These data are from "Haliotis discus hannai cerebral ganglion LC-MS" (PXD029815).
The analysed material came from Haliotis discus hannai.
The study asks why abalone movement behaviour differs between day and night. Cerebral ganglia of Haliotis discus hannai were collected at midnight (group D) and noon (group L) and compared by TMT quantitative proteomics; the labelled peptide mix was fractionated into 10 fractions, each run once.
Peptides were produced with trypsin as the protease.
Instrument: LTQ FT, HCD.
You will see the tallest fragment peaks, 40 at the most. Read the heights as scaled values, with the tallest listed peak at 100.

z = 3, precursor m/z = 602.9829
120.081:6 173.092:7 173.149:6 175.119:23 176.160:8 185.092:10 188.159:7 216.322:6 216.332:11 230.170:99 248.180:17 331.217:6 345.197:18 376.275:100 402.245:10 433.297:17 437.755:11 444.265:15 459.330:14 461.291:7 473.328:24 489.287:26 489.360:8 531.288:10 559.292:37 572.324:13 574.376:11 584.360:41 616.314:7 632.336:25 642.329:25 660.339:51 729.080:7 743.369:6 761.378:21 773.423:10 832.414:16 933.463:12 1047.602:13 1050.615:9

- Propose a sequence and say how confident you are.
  {"[+229.1629]-DVN[+0.9840]TLTTAETENLR": "confident"}

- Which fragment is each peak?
    230.170 tag ion
  660.339 b_4
  559.292 b_3
  632.336 y_5
  642.329 b_4-H2O
  175.119 y_1
  761.378 y_6
  345.197 b_1
  832.414 y_7
  444.265 b_2
  933.463 y_8
  773.423 b_5
  402.245 y_3
  531.288 y_4
  616.314 y_11-NH3 2+
  743.369 y_6-H2O